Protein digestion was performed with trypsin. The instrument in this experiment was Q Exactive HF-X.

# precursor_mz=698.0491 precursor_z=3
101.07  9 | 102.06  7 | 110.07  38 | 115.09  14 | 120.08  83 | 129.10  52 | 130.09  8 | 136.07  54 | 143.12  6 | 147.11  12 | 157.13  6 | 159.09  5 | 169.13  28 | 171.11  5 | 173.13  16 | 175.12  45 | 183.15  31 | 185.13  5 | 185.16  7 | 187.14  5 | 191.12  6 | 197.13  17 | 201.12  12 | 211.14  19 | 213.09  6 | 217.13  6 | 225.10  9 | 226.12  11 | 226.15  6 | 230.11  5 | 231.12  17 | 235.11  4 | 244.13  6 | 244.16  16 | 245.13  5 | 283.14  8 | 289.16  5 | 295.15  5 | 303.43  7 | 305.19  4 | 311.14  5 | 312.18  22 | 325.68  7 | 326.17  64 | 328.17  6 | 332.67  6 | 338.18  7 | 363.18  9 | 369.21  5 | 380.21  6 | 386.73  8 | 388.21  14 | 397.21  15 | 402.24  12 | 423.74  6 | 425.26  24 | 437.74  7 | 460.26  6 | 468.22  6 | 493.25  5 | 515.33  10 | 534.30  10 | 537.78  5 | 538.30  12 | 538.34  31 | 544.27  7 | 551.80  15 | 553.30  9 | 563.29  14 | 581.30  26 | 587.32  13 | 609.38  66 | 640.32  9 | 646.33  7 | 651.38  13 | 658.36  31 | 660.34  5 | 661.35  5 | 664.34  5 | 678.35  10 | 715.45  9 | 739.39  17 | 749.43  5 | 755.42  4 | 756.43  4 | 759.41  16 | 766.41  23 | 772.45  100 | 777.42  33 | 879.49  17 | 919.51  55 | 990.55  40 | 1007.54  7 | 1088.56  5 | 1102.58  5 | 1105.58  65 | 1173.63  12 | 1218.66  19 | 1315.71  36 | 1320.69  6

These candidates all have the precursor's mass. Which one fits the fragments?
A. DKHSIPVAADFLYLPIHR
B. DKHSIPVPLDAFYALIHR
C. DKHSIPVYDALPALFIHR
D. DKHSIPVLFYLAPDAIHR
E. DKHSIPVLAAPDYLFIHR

Best fit: B
Compare the matched b and y ions: 15 for A, 28 for B, 11 for C, 11 for D and 11 for E.

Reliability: 0.98
Peak identities: 772.45 -> y6 | 120.08 -> imm(F) | 609.38 -> y5 | 1105.58 -> y9 | 326.17 -> int. PLD | 919.51 -> y7 | 136.07 -> imm(Y) | 175.12 -> y1 | 990.55 -> y8 | 110.07 -> imm(H) | 1315.71 -> y11 | 777.42 -> b7 | 183.15 -> int. IP-CO | 658.36 -> y11^2+ | 538.34 -> y4 | 169.13 -> int. PV-CO | 581.30 -> b5 | 425.26 -> y3 | 312.18 -> y2 | 211.14 -> int. IP | 1218.66 -> y10 | 197.13 -> int. PV | 173.13 -> int. SI-CO | 759.41 -> b7-H2O | 397.21 -> int. PLDA | 551.80 -> b10^2+ | 563.29 -> b5-H2O | 587.32 -> b11^2+ | 1173.63 -> b11 | 201.12 -> int. SI | 226.12 -> b2-H2O | 678.35 -> b6 | 363.18 -> b3-H2O | 553.30 -> y9^2+ | 225.10 -> int. HS | 283.14 -> int. FY-CO | 386.73 -> y6^2+ | 437.74 -> b8^2+ | 338.18 -> int. HSI | 544.27 -> int. PLDAF | 460.26 -> y7^2+ | 244.13 -> b2 | 157.13 -> int. AL-CO | 1320.69 -> b12 | 380.21 -> b7-H2O^2+ | 468.22 -> b4 | 749.43 -> a7 | 311.14 -> int. FY | 660.34 -> b6-H2O | 295.15 -> y2-NH3 | 185.13 -> int. AL | 1088.56 -> y9-NH3 | 1102.58 -> b10 | 305.19 -> y5^2+ | 756.43 -> y13^2+ | 755.42 -> y6-NH3 | 235.11 -> int. YA